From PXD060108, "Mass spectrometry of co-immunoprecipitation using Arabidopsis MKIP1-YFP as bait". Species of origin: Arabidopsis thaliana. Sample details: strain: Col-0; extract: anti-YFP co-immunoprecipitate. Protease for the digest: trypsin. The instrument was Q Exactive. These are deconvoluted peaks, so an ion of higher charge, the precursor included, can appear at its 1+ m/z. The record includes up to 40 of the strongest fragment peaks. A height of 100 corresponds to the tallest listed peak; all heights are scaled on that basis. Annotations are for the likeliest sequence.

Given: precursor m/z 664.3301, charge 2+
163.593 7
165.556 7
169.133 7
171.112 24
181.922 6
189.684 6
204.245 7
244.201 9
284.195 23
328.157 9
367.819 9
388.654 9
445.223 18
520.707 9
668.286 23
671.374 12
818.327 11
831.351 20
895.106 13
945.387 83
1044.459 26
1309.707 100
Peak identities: y6 at 668.286, y7 at 831.351, y8 at 945.387, y9 at 1044.459, b2 at 171.112, b3 at 284.195
Candidate: VALVNYGEDYGK
Chance of being right: 90%
Other contenders: -
Mods: none
Molecular formula: C60H90N14O20
Calculated mass: 1326.6456 Da
Mass error: +0.0 ppm
Intensity explained: 45%
Precursor neutral mass: 1326.646 Da